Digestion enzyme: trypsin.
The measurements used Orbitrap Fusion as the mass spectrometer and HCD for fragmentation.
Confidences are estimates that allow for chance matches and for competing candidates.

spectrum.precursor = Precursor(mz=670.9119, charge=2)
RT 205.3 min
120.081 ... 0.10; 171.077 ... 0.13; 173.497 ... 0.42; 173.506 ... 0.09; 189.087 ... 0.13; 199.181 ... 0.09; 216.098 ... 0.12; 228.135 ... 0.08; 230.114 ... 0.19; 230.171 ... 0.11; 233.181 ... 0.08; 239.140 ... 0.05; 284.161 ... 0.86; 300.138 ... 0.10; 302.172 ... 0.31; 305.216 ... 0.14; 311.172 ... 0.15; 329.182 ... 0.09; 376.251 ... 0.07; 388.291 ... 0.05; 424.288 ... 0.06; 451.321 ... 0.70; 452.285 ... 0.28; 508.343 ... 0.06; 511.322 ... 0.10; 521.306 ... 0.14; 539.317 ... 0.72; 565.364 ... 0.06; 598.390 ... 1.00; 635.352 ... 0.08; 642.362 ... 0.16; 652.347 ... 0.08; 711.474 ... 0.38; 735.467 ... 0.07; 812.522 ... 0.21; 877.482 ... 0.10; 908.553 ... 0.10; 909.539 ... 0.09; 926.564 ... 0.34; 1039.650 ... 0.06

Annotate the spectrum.
598.390	y2
284.161	b3-H2O
451.321	y1
711.474	y3
926.564	y5
302.172	b3
812.522	y4
311.172	internal-INT-H2O
305.216	intact tag
189.087	b2
171.077	b2-H2O
216.098	internal-NT
511.322	y6-H2O++
908.553	y5-H2O
120.081	immonium F
909.539	y5-NH3
329.182	internal-INT
228.135	internal-IN
1039.650	y6

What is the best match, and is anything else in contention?
STLINTLFK[+304.2071] - 0.99

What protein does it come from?
Septin-9 (Septin9, Q80UG5), residues 310 to 318.

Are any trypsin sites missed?
No.